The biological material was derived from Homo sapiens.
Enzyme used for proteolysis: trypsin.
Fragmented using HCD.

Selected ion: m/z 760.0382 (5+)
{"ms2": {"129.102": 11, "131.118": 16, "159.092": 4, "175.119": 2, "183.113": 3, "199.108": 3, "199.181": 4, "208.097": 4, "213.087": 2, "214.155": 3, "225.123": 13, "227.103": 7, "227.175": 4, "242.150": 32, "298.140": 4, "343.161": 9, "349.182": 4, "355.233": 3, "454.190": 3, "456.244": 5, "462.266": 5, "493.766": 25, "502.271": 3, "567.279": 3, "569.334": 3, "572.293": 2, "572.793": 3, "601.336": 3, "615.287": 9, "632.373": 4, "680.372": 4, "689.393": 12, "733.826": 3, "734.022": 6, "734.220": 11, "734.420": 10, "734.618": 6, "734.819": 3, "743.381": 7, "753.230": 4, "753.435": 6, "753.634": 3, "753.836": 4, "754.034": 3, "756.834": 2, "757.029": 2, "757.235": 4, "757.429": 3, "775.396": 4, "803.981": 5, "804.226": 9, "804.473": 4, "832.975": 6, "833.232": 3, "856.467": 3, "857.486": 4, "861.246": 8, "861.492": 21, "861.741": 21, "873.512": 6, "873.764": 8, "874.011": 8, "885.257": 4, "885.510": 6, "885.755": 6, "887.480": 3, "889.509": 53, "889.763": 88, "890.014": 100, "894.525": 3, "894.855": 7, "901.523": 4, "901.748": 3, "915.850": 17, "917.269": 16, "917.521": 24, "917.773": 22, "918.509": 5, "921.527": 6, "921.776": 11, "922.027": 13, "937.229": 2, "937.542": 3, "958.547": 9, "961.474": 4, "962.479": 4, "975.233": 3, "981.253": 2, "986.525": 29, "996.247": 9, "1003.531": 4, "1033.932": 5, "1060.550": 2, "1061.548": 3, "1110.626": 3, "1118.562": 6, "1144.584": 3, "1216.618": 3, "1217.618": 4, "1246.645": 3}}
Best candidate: LQLNDLLIKPVQRIM(ox)KYQLLLKDFLKYYNR, probability 0.99
Elemental formula: C178H291N45O44S
Monoisotopic mass: 3795.1637 Da
Mass error: -2.4 ppm
Matched intensity: 17%
Bond coverage: 15 of 29
Source protein: Rho guanine nucleotide exchange factor 25 (ARHGEF25, Q86VW2)
Residues: 282-311
Ions assigned: {"242.150": "b2", "915.850": "y21(3+)", "225.123": "b2-NH3", "996.247": "y23(3+)", "343.161": "int LND", "615.287": "y4", "958.547": "y22(3+)", "743.381": "y5", "1118.562": "y8", "456.244": "int LNDL", "1033.932": "y24(3+)", "857.486": "y13(2+)", "1003.531": "y7", "680.372": "y10(2+)", "567.279": "b5-NH3", "502.271": "y7(2+)", "214.155": "a2", "1246.645": "y9", "856.467": "y6", "355.233": "b3", "175.119": "y1"}
Probably mixed in: LLGQDTFWVTEPEAGGLLSSR (3+, m/z 759.39): b2 227.175, y3 349.182, y4 462.266, y6 632.373, y7 689.393, b7 775.396, b8 961.474, y10 986.525, b9 1060.550, y12 1216.618